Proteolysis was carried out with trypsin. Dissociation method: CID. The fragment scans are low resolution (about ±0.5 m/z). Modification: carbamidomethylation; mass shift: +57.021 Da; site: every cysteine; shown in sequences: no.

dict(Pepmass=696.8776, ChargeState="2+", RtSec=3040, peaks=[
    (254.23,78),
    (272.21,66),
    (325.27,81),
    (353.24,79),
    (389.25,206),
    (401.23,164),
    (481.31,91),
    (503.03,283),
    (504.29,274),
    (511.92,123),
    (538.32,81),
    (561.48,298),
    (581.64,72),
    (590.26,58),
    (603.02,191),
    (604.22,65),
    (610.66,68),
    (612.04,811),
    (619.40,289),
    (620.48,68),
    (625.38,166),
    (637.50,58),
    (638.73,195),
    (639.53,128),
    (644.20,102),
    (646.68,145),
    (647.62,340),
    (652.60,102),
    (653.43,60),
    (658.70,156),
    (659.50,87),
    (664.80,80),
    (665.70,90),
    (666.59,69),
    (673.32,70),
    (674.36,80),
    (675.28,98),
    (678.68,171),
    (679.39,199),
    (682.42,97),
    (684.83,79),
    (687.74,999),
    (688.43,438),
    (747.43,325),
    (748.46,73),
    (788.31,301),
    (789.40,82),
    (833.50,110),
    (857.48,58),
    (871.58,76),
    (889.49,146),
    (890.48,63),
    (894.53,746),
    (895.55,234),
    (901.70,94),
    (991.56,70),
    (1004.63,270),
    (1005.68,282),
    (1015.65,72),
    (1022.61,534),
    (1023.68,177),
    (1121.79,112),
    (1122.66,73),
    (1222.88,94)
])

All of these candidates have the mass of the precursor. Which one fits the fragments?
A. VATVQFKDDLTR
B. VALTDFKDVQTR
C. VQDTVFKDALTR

A, which is VATVQFKDDLTR.

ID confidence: almost certain
Ion assignments:
254.23,b3-H2O
272.21,b3
353.24,b4-H2O
389.25,y3
481.31,b5-H2O
503.03,b9(2+) or y8-H2O(2+)
504.29,y4
511.92,y8(2+)
561.48,y9(2+)
603.02,y10-H2O(2+)
612.04,y10(2+)
619.40,y5
620.48,y5 M+1
647.62,y11(2+)
687.74,prec-H2O(2+)
747.43,y6
748.46,y6 M+1
871.58,b8-H2O
889.49,b8
890.48,b8 M+1
894.53,y7
895.55,y7 M+1
1004.63,b9
1022.61,y8
1023.68,y8 M+1